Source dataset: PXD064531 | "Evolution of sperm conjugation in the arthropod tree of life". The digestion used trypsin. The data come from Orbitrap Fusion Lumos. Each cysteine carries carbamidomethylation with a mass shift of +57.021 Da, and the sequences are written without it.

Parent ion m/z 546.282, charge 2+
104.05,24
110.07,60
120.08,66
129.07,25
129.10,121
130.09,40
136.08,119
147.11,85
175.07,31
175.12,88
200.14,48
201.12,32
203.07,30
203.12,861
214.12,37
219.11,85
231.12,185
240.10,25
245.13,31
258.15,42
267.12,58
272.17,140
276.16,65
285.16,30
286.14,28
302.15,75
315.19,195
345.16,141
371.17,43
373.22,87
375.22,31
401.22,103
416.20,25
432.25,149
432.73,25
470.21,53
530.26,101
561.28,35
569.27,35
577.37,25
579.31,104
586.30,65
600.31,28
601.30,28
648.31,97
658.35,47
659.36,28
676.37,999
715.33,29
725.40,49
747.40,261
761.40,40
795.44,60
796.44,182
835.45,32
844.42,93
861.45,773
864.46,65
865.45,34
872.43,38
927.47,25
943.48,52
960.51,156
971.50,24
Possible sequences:
- MVNAPFGVEK (confident)
Modifications: none
Molecular formula: C49H78N12O14S
Calculated mass: 1090.5481 Da
Residues whose order the peaks leave open: none
Fragment annotation:
104.05,24 "?"
110.07,60 "?"
120.08,66 "imm. F"
129.07,25 "?"
129.10,121 "y1-H2O"
130.09,40 "y1-NH3"
136.08,119 "?"
147.11,85 "y1"
175.07,31 "?"
175.12,88 "?"
200.14,48 "?"
201.12,32 "?"
203.07,30 "?"
203.12,861 "a2"
214.12,37 "internal-VN"
219.11,85 "?"
231.12,185 "b2"
240.10,25 "?"
245.13,31 "internal-PF"
258.15,42 "y2-H2O"
267.12,58 "?"
272.17,140 "?"
276.16,65 "y2"
285.16,30 "internal-VNA"
286.14,28 "?"
302.15,75 "internal-PFG"
315.19,195 "?"
345.16,141 "b3"
371.17,43 "?"
373.22,87 "?"
375.22,31 "y3"
401.22,103 "internal-PFGV"
416.20,25 "b4"
432.25,149 "y4"
432.73,25 "?"
470.21,53 "?"
530.26,101 "internal-PFGVE"
561.28,35 "?"
569.27,35 "?"
577.37,25 "?"
579.31,104 "y5"
586.30,65 "?"
600.31,28 "?"
601.30,28 "?"
648.31,97 "?"
658.35,47 "?"
659.36,28 "?"
676.37,999 "y6"
715.33,29 "?"
725.40,49 "?"
747.40,261 "y7"
761.40,40 "?"
795.44,60 "?"
796.44,182 "?"
835.45,32 "?"
844.42,93 "y8-NH3"
861.45,773 "y8"
864.46,65 "?"
865.45,34 "?"
872.43,38 "?"
927.47,25 "?"
943.48,52 "y9-NH3"
960.51,156 "y9"
971.50,24 "?"